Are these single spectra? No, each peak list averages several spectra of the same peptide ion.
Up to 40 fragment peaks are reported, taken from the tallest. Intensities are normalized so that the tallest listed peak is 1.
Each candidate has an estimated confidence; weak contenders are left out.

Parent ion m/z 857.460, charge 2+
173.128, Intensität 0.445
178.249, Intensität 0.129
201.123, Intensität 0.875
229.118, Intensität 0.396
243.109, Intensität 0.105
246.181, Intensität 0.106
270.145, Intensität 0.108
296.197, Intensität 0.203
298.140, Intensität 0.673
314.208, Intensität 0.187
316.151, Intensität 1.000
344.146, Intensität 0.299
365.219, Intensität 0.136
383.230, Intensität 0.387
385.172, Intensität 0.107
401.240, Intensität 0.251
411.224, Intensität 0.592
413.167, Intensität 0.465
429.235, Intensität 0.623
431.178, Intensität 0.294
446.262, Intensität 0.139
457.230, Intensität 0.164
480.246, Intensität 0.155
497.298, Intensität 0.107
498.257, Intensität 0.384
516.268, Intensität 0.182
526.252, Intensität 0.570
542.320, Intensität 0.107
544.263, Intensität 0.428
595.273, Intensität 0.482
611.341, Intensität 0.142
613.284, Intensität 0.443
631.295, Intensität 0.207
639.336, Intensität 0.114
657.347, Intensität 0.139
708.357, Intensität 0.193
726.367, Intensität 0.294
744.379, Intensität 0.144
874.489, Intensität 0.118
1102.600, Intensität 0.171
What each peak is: 246.181 [y2] | 446.262 [y4] | 874.489 [y8] | 1102.600 [y10] | 429.235 [y4-NH3] | 542.320 [y5-NH3] | 595.273 [b5-NH3] | 726.367 [b13-NH3++]
Likeliest peptide: NNRNLDLDSIIAEVK
Confidence: fairly confident
Competing matches: nothing close
Mods: none; Chemical formula: C72H124N22O26; Explained intensity: 17%; Backbone bonds with an ion: 4 of 14

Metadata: Organism: Homo sapiens. Fragmentation: HCD.